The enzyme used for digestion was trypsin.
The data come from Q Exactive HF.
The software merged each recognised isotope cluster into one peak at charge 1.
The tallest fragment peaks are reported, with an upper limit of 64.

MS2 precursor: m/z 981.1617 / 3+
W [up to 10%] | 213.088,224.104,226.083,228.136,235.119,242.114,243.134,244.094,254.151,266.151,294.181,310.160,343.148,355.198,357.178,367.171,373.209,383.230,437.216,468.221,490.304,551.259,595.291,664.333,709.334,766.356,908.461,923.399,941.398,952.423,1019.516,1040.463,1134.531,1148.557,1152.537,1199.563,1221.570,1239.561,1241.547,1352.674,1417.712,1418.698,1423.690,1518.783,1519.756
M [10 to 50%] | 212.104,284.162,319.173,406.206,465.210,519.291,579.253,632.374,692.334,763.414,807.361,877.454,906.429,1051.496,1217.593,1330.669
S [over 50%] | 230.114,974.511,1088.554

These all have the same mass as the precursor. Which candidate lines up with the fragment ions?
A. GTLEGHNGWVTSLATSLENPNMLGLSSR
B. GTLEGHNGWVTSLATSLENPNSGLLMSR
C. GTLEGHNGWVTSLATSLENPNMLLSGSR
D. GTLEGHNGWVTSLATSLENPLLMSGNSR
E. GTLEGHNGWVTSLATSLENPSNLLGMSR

Result: C, GTLEGHNGWVTSLATSLENPNMLLSGSR. Counting the matched b and y ions gives 19 for A, 17 for B, 21 for C, 16 for D and 16 for E.

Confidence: 90%
Annotated peaks: {"y9": 974.511, "y10": 1088.554, "y11": 1217.593, "y4": 406.206, "y5": 519.291, "y6": 632.374, "b10": 1051.496, "y3": 319.173, "y12": 1330.669, "NP internal": 212.104, "y7": 763.414, "y8": 877.454, "b9": 952.423, "LE internal": 243.134, "y13": 1417.712, "b12-18": 1221.570, "b11": 1152.537, "y7-18^2": 373.209, "y14": 1518.783, "b3-18": 254.151, "EN internal": 244.094, "y11-18": 1199.563, "b13": 1352.674, "b14": 1423.690, "LEGH internal": 437.216, "LEN internal": 357.178, "b12": 1239.561, "b11-18": 1134.531, "EN-18 internal": 226.083, "b6": 595.291, "b7": 709.334, "b8": 766.356}